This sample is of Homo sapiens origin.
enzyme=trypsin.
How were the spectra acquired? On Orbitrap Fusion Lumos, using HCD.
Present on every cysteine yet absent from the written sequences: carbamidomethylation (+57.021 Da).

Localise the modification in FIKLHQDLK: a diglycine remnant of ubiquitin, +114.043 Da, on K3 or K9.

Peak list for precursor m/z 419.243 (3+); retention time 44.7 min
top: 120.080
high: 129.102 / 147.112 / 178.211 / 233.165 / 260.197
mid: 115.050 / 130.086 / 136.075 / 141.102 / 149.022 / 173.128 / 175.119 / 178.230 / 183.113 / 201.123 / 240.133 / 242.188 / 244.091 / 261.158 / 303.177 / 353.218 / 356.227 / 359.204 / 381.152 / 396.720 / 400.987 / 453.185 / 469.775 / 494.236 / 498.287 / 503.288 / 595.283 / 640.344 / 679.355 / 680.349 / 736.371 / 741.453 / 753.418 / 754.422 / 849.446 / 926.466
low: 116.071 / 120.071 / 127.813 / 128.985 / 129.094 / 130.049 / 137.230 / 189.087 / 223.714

The modification sits at K3, so the peptide is FIK[GG]LHQDLK. On the basis of y1+ at 147.112, y2+ at 260.197 and y5+ at 640.344, the site that fits is K3, not K9.

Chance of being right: 99%
Matched peaks: 120.080 -> Imm-F | 129.102 -> y1-H2O+ | 130.086 -> y1-NH3+ | 147.112 -> y1+ | 233.165 -> a2+ | 242.188 -> y2-H2O+ | 244.091 -> internal QD | 260.197 -> y2+ | 261.158 -> b2+ | 356.227 -> internal IK[GG] | 381.152 -> internal HQD | 494.236 -> internal LHQD | 498.287 -> y7++ | 503.288 -> b3+ | 640.344 -> y5+ | 753.418 -> y6+